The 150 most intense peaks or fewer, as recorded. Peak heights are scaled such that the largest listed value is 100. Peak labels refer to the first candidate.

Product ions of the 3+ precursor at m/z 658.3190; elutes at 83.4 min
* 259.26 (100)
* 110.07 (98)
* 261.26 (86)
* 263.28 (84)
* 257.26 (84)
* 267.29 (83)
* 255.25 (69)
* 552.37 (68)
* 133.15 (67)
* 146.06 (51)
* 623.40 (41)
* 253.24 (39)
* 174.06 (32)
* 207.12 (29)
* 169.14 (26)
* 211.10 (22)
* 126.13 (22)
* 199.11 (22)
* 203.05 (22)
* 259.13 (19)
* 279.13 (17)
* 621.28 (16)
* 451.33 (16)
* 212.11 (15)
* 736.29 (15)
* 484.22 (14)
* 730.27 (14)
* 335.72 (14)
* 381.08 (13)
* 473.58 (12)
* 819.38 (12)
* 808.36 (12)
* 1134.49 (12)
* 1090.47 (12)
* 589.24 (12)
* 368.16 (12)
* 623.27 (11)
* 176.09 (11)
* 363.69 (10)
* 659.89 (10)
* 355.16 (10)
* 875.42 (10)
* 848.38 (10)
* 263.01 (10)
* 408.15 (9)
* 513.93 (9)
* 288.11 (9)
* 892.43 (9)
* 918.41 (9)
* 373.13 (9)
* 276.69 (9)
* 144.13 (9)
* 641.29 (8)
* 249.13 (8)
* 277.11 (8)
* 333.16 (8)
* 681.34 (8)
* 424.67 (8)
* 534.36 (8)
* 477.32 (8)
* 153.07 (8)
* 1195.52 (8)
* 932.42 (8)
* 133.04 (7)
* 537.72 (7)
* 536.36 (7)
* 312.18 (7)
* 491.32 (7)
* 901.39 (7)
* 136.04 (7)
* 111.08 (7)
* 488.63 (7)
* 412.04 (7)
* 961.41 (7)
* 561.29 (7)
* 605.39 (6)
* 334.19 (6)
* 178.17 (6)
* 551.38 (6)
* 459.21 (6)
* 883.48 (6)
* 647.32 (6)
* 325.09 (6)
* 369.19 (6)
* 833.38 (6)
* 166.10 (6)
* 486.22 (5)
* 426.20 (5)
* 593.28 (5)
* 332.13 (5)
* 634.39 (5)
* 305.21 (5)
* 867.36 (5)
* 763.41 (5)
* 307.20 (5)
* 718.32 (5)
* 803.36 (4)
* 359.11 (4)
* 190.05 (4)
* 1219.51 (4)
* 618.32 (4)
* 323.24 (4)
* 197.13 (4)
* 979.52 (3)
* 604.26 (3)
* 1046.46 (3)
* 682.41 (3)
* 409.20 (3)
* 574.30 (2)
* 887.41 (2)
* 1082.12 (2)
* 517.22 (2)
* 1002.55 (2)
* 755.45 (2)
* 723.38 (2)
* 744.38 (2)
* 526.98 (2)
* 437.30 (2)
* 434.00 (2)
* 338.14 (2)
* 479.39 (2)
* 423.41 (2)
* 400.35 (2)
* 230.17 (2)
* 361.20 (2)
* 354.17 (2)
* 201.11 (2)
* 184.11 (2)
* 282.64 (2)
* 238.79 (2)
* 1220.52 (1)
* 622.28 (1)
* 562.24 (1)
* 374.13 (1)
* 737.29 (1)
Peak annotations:
110.07	imm. H
552.37	y2
133.15	reporter
146.06	a1
623.40	y3
174.06	b1
126.13	reporter
621.28	b5
451.33	y1
484.22	b4
730.27	int(PENEEM)
1090.47	b9
288.11	b2
276.69	y2++
534.36	y2-H2O
111.08	imm. H iso1
961.41	b8
605.39	y3-H2O
883.48	y5
593.28	a5
332.13	int(EMA)
305.21	cleaved tag
1219.51	b10
604.26	b5-NH3
1220.52	b10 iso1
622.28	b5 iso1
Best hit: (ac)-MNPVHPENEEMATK(tmtpro) 0.99
Modified residues: acetylation on the N-terminus and a TMTpro tag on K14 | Formula: C77[13C]7H134N20[15N]2O28S2 | Backbone bonds with an ion: 10 of 13 | Protein match: Transporter (Slc6a6, G3GS17) | Organism: Cricetulus griseus

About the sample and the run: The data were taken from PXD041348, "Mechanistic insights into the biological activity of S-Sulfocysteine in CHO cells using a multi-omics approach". The sample derives from Cricetulus griseus. Sample details: run type: fraction series; strain: CHO-K1 GS; material: cells; extract: tryptic peptides, high pH reversed-phase fraction; fraction: fraction 1. Enzyme used for proteolysis: trypsin. Run on timsTOF Pro.